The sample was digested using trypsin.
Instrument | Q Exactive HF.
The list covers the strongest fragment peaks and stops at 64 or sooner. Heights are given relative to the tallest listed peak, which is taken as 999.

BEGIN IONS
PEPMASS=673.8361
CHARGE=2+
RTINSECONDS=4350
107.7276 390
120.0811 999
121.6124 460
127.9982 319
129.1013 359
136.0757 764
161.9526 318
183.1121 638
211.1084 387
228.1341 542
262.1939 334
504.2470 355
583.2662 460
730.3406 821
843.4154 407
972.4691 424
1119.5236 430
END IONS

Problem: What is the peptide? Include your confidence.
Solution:
1) LNFELFGSYEK 99%

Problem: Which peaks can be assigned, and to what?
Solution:
immonium F 120.0811
y6 730.3406
immonium Y 136.0757
b2 228.1341
y5 583.2662
y9 1119.5236
y8 972.4691
y7 843.4154
b2-NH3 211.1084
y1-H2O 129.1013
b4 504.2470

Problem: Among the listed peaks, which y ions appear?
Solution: y5, y6, y7, y8 and y9.

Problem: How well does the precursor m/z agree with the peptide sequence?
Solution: We calculate m/z 673.8350, so the error is +1.7 ppm.

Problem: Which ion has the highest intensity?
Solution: The ion observed at m/z 120.0811 is immonium F. It represents the immonium ion of phenylalanine.

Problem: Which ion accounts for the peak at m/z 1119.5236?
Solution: The peak at m/z 1119.5236 is assigned to y9, which represents the last 9 residues (FELFGSYEK), charge 1+.